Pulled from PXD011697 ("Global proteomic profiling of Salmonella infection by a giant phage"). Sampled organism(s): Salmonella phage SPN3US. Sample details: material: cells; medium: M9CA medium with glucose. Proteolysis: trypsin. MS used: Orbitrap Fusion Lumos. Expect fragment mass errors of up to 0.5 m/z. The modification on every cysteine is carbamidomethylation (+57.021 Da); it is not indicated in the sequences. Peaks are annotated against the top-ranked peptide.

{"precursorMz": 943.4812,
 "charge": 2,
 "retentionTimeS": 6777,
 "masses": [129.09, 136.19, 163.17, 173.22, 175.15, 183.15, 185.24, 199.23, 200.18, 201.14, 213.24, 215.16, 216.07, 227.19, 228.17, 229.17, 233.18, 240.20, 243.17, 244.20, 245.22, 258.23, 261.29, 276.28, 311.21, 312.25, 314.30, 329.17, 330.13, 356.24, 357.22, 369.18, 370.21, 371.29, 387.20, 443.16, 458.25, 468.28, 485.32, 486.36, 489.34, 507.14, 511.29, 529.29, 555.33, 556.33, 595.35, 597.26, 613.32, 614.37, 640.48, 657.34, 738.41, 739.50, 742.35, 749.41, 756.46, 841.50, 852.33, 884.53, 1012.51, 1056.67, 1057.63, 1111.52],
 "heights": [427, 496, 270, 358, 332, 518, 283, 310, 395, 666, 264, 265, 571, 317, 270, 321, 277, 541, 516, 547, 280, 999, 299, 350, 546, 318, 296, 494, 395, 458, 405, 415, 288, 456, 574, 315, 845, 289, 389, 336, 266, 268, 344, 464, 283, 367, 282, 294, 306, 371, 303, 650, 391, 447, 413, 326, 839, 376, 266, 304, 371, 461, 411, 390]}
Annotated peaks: 163.17 = y2, 276.28 = y3, 216.07 = b2, 329.17 = b3, 458.25 = b4, 529.29 = b5, 657.34 = b6, 756.46 = b7, 884.53 = b8, 1012.51 = b9, 1111.52 = b10, 311.21 = b3-H2O, 511.29 = b5-H2O, 738.41 = b7-H2O
Proposed peptide: NTLEAQVQQVEQELLSG
How sure: 99%
Modified residues: none; Bonds covered: 11 of 16; Order taken from the database: N1-T2, E11-L14, S16-G17